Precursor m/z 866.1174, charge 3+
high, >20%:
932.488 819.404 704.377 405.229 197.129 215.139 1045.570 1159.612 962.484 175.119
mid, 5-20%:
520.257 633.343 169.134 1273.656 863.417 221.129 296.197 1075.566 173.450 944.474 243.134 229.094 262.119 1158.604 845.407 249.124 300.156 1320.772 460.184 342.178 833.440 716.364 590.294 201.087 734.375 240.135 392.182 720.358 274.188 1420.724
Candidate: ELAEKYEVITFNNLLDAIDMVR
ID confidence: 0.99
Formula: C116H186N28O37S
Monoisotopic mass: 2595.3254 Da
Precursor mass error: +1.9 ppm
Cleavages seen: 17 of 21
Source protein: Sigma-54 interaction domain protein (atoC, D5RBS7)
Stretches of unproven order: E1-L2, A3-Y6
Interpreted peaks:
175.119	y1
201.087	int(AE)
215.139	a2
221.129	int(TF-CO)
229.094	int(NN)
243.134	b2
249.124	int(TF)
262.119	int(FN)
274.188	y2
300.156	int(LDA)
342.178	int(NNL)
392.182	int(YEV)
405.229	y3
520.257	y4
633.343	y5
704.377	y6
716.364	b6-H2O
734.375	b6
819.404	y7
845.407	b7-H2O
863.417	b7
932.488	y8
944.474	b8-H2O
962.484	b8
1045.570	y9
1075.566	b9
1158.604	b10-H2O
1159.612	y10
1273.656	y11
1420.724	y12

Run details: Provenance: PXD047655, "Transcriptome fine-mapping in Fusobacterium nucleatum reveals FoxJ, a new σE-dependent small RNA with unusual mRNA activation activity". Organism(s): Fusobacterium nucleatum subsp. nucleatum ATCC 23726. The sample: strain: ATCC 23726; material: cells; genome: NZ_CP028109.1. The protease here was trypsin. Data were collected with HCD fragmentation on Orbitrap Fusion.